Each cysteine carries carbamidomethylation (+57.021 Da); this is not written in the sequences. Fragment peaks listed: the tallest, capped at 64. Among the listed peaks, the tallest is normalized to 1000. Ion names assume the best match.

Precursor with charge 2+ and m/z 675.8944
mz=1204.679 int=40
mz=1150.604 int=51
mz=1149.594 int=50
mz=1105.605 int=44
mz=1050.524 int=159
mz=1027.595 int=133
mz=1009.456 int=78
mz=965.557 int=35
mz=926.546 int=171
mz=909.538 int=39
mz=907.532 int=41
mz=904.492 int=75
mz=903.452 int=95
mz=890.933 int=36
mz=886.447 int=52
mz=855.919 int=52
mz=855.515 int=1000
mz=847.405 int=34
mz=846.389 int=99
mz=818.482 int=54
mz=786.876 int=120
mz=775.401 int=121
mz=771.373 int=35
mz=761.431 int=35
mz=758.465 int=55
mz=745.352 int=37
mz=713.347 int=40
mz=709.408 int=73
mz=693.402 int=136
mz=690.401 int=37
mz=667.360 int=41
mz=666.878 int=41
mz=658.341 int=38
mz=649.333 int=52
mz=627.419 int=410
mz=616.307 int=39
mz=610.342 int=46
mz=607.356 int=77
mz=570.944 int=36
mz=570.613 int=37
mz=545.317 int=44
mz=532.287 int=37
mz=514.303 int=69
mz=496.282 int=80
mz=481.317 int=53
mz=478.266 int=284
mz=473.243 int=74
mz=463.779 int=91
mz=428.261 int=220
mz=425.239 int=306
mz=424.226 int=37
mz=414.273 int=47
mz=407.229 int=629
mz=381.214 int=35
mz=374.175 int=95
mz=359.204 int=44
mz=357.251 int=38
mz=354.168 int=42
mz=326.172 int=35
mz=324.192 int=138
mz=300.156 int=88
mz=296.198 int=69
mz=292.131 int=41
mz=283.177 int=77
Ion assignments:
- 283.177: internal PGK
- 296.198: a3
- 324.192: b3
- 407.229: b4-H2O
- 425.239: b4
- 428.261: y8²⁺
- 463.779: y9²⁺
- 478.266: b5-H2O
- 481.317: internal PGKVV
- 496.282: b5
- 514.303: y10²⁺
- 610.342: internal PMPGKV
- 627.419: y6
- 758.465: y7
- 855.515: y8
- 926.546: y9
- 1027.595: y10
- 1105.605: b11
- 1204.679: b12
Best candidate: [Gln->pyro-Glu]-QLVTAPMPGKVVK, confident, 99%
Modified residues: cyclisation to pyroglutamate on the N-terminus; Molecular formula: C62H107N15O16S; Calculated monoisotopic mass: 1349.7741 Da; Precursor mass error: +0.1 ppm; Organism: Myxococcus xanthus; Precursor neutral mass: 1349.774 Da
Likely co-fragmented peptide: LLSHGVPVTIYTEQEPSR, 3+, precursor 676.03. Ions: y3 359.204, b6 607.356, y5 616.307, y6 745.352, y8 1009.456

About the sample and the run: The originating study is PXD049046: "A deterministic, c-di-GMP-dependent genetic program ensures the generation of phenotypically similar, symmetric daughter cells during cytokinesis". The biological material was derived from Myxococcus xanthus. Conditions of this sample: material: cells; treatment: biotin 100 µM and cephalexin 35 µg/ml; time: 4 h; medium: 1% CTT liquid medium; extract: streptavidin enrichment of biotinylated proteins, on-bead tryptic digest. Protease: trypsin. The measurements used Orbitrap Exploris 480 as the mass spectrometer and HCD for fragmentation.